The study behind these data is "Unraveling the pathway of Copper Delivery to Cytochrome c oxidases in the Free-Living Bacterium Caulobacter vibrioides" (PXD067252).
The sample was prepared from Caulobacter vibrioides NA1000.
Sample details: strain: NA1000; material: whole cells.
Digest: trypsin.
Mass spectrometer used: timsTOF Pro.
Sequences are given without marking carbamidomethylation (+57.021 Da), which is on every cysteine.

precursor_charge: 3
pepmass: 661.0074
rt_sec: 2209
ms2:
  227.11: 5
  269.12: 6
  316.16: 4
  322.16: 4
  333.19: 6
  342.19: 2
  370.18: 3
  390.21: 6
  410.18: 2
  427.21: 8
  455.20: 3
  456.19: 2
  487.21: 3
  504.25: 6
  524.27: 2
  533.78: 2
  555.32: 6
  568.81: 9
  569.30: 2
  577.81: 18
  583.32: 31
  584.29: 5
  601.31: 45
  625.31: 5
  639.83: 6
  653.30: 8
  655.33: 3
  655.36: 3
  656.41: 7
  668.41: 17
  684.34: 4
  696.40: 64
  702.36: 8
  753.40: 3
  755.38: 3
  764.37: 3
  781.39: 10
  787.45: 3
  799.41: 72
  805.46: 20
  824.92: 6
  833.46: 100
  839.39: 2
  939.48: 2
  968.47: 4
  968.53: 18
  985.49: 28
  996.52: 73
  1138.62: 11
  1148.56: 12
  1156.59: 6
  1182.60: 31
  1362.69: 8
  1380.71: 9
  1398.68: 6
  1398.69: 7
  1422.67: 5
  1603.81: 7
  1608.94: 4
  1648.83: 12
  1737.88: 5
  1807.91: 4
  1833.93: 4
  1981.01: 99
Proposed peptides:
  SRPIELHYWPTPNGWK	0.99
PTMs: none | Monoisotopic mass: 1980.0006 Da | Precursor mass error: -0.1 ppm | Explained intensity: 85% | Bonds covered: 12 of 15 | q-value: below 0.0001 | From protein: Glutathione S-transferase (CCNA_02516, A0A0H3CAQ4) | Measured neutral mass: 1980.000 Da | Residues the ladder does not order: S1-R2, P3-I4, W15-K16
Peak annotations:
| m/z | ion |
|---|---|
| 227.11 | b2-NH3 |
| 269.12 | internal PNG |
| 316.16 | y2-NH3 |
| 333.19 | y2 |
| 390.21 | y3 |
| 455.20 | internal PNGW |
| 487.21 | internal HYW |
| 504.25 | y4 |
| 555.32 | a5 |
| 583.32 | b5 |
| 584.29 | y5-NH3 |
| 601.31 | y5 |
| 653.30 | internal PTPNGW |
| 655.33 | prec-NH3³⁺ |
| 668.41 | a6 |
| 684.34 | y6-H2O |
| 696.40 | b6 |
| 702.36 | y6 |
| 764.37 | y12²⁺ |
| 781.39 | y7-H2O |
| 799.41 | y7 |
| 805.46 | a7 |
| 824.92 | b14²⁺ |
| 833.46 | b7 |
| 968.47 | y8-NH3 |
| 968.53 | a8 |
| 985.49 | y8 |
| 996.52 | b8 |
| 1148.56 | y9 |
| 1182.60 | b9 |
| 1362.69 | b11-H2O |
| 1380.71 | b11 |
| 1398.69 | y11 |
| 1648.83 | b14 |
| 1737.88 | y14 |
| 1981.01 | prec |